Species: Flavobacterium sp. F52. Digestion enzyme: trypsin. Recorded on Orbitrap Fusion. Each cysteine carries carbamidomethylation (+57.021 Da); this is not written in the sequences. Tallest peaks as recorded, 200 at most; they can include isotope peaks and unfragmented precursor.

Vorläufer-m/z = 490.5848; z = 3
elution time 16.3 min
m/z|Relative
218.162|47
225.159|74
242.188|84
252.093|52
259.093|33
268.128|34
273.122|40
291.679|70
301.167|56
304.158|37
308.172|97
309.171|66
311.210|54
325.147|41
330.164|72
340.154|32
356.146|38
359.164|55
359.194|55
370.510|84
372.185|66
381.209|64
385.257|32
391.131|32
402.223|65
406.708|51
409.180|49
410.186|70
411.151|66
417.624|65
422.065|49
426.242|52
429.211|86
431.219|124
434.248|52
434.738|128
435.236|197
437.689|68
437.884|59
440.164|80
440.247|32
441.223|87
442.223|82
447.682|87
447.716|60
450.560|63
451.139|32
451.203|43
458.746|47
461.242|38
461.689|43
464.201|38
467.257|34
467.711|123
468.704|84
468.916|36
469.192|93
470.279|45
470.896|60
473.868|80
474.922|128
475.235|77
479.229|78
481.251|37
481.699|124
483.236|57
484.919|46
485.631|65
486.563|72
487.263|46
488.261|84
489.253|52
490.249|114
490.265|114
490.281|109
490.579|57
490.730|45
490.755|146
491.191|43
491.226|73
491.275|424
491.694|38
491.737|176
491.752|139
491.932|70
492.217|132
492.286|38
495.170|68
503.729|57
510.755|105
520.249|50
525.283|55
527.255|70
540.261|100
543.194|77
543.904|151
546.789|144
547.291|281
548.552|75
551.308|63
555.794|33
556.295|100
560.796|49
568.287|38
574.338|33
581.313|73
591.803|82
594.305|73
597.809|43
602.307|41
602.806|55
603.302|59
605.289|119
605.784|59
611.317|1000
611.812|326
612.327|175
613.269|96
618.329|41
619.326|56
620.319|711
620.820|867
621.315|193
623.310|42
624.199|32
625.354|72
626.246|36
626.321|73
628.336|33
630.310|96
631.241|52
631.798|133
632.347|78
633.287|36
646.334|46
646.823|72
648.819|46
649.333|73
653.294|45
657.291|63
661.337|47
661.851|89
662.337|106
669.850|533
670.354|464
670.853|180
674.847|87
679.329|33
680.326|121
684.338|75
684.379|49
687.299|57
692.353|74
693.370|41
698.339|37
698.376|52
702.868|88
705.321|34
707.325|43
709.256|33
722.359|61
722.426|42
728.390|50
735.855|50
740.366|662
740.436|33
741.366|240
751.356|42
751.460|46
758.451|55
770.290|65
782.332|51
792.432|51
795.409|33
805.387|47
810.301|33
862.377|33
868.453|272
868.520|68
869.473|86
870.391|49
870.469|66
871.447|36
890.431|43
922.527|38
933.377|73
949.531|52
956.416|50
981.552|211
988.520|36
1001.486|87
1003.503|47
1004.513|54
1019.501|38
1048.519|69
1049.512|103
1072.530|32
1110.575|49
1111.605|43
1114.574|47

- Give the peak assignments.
  304.158 y2 +ER | 441.223 y3 +H | 611.317 y5 +GI | 740.366 y6 +E | 868.453 y7 +K | 434.738 y7²⁺ | 981.552 y8 +I | 1110.575 y9 +E | 555.794 y9²⁺ | 620.319 y10²⁺ +E | 669.850 y11²⁺ +V | 594.305 y5-NH3 | 722.359 y6-H2O | 546.789 y9-H2O²⁺ | 547.291 y9-NH3²⁺ | 661.337 y11-NH3²⁺ | 308.172 internal GIH | 620.820 y10²⁺ M+1 | 670.354 y11²⁺ M+1 | 670.853 y11²⁺ M+2 | 741.366 y6 M+1

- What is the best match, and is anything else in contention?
  MVEEIKEGIHER (99%)